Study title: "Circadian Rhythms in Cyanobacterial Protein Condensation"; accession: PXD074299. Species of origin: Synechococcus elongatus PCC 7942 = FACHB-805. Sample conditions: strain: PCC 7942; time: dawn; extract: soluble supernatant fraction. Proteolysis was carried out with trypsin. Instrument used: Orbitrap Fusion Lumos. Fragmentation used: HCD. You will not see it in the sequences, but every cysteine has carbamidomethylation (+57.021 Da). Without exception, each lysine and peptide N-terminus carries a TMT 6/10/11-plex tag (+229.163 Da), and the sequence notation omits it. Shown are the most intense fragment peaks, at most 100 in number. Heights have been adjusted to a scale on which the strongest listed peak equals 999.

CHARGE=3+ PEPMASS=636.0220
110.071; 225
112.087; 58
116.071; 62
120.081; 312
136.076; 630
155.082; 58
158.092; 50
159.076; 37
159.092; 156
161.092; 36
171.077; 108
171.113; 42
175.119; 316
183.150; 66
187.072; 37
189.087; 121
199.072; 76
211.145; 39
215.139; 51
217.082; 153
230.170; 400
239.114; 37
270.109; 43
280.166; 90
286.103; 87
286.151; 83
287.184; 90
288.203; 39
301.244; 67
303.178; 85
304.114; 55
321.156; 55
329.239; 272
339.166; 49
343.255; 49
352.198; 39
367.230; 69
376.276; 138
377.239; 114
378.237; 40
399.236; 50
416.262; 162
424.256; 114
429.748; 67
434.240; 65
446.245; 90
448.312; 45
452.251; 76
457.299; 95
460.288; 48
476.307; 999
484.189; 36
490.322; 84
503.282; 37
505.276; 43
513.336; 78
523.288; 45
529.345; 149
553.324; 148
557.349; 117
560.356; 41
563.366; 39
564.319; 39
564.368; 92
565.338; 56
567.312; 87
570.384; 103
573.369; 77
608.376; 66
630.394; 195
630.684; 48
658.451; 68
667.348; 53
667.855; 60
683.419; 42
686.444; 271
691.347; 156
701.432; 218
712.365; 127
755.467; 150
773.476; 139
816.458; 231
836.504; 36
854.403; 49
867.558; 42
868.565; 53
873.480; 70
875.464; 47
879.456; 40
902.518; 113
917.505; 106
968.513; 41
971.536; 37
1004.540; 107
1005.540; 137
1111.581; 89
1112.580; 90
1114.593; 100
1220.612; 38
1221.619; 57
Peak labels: y1 (175.119), y2 (303.178), y3 (416.262), y4 (529.345), y5 (630.394), y6 (701.432), y7 (816.458), y8 (917.505), y9 (1004.540), y11 (1220.612), y12(2+) (667.348), b1 (329.239), b2 (476.307), b4 (686.444), b5 (773.476), b6 (902.518), y1-17 (158.092), y2-17 (286.151), y3-17 (399.236), y6-18 (683.419), b5-18 (755.467), b7-18 (971.536), a1 (301.244), a2 (448.312), a4 (658.451), int(DA-28) (159.076), int(ST-28) (161.092), int(ST-18) (171.077), int(PL-28) (183.150), int(DA) (187.072), int(ST) (189.087), int(SE-18) (199.072), int(PL) (211.145), int(TL) (215.139), int(SE) (217.082), int(SES-18) (286.103), int(SES) (304.114), imm R-17 (112.087), imm F (120.081), tag ion (230.170), y12(2+) iso1 (667.855)
Proposed peptide: VFPLSESTDATLLQR - 99%
PTMs: only the fixed ones; Mass error: +1.6 ppm; Intensity explained: 54%; Backbone bonds with an ion: 14 of 14; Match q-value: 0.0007; Source protein: YbjN domain-containing protein (Synpcc7942_1412, Q31NC7); Residues: 78-92; Taxon: Synechococcus elongatus